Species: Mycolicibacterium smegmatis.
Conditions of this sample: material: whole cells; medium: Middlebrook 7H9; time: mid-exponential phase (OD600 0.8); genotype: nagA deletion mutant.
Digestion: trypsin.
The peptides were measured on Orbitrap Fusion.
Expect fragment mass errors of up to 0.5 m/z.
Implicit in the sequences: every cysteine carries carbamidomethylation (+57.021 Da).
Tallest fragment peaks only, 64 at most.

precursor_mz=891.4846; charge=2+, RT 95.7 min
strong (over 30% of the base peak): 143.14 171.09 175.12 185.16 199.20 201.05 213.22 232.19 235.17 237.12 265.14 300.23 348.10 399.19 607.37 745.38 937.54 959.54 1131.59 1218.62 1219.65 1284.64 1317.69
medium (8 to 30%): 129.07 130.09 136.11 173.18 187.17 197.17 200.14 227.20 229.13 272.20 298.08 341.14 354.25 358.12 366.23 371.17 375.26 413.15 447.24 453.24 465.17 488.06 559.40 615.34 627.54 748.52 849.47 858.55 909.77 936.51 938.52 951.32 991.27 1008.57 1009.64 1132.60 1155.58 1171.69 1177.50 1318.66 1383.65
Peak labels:
m/z 607.37: y5
m/z 171.09: b2
m/z 300.23: b3
m/z 143.14: a2
m/z 1284.64: y11
m/z 399.19: b4
m/z 937.54: y8
m/z 1155.58: y10
m/z 1008.57: y9
m/z 272.20: a3
m/z 129.07: y1-H2O
m/z 371.17: a4
m/z 1009.64: y9 isotope
m/z 938.52: y8 isotope
m/z 1383.65: y12
Match: GLEVVEFACGIPHLLK (99%)
Molecular formula: C82H132N20O22S; Cleavages seen: 8 of 15; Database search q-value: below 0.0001; Species: Mycolicibacterium smegmatis; Measured neutral mass: 1780.955 Da